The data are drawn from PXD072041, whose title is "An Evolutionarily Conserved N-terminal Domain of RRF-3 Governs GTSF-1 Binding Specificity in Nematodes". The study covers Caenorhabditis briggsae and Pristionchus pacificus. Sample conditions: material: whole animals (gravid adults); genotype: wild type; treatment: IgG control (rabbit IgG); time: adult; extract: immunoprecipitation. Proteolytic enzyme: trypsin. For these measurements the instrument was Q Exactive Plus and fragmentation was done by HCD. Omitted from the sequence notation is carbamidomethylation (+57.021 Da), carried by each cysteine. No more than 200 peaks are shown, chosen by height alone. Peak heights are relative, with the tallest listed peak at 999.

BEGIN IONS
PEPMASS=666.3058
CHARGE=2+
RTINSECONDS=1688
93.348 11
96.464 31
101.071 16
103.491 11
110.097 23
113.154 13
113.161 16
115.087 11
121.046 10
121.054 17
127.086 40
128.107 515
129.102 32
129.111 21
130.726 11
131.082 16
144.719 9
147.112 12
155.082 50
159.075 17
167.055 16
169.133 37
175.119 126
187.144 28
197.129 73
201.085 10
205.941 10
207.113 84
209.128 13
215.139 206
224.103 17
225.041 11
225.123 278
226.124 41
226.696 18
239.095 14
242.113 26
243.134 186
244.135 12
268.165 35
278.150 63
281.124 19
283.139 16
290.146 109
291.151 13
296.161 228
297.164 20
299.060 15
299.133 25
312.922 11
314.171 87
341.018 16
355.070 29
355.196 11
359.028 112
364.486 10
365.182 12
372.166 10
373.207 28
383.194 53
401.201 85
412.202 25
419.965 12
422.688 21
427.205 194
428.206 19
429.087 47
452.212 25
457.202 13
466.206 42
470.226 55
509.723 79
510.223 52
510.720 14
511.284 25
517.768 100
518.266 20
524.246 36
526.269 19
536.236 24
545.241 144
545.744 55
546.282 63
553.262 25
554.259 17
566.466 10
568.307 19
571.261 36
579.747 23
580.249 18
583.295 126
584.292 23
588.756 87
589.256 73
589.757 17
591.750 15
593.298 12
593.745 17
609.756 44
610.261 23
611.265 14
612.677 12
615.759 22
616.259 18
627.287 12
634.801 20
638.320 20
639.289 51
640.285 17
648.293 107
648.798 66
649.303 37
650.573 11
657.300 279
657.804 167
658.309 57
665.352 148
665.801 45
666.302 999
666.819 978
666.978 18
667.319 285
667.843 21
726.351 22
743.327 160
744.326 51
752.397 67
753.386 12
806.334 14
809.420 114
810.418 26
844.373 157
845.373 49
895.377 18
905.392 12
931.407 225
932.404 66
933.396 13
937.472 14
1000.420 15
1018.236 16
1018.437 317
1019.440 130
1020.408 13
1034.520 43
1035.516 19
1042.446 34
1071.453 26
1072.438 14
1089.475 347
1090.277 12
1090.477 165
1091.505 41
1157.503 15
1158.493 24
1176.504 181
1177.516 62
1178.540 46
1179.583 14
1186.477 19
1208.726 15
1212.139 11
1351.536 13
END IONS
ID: (+42.01)-LSASSTCGVHDR
Assignment confidence: 75%
Observed mass: 1330.597 Da
Fragment annotation: 128.107 a1+, 129.111 a1+ isotope, 131.082 SA-CO internal, 159.075 SA internal, 175.119 y1+, 215.139 a2+, 225.123 b2-H2O+, 226.124 b2-H2O+ isotope, 243.134 b2+, 244.135 b2+ isotope, 290.146 y2+, 291.151 y2+ isotope, 296.161 b3-H2O+, 297.164 b3-H2O+ isotope, 314.171 b3+, 372.166 y6++, 373.207 a4+, 383.194 b4-H2O+, 401.201 b4+, 422.688 y7++, 427.205 y3+, 428.206 y3+ isotope, 457.202 y8-H2O++, 466.206 y8++, 470.226 b5-H2O+, 509.723 y9++, 510.223 y9++ isotope, 510.720 y9++ 2nd isotope, 526.269 y4+, 536.236 y10-H2O++, 545.241 y10++, 545.744 y10++ isotope, 579.747 y11-H2O++, 580.249 y11-H2O++ isotope, 583.295 y5+, 588.756 y11++, 589.256 y11++ isotope, 589.757 y11++ 2nd isotope, 657.300 parent-H2O++, 657.804 parent-H2O++ isotope, 658.309 parent-H2O++ 2nd isotope, 666.302 parent++, 743.327 y6+, 744.326 y6+ isotope, 806.334 b8+, 844.373 y7+, 845.373 y7+ isotope, 931.407 y8+, 932.404 y8+ isotope, 1000.420 y9-H2O+, 1018.437 y9+, 1019.440 y9+ isotope, 1072.438 y10-NH3+, 1089.475 y10+, 1090.477 y10+ isotope, 1158.493 y11-H2O+, 1176.504 y11+, 1177.516 y11+ isotope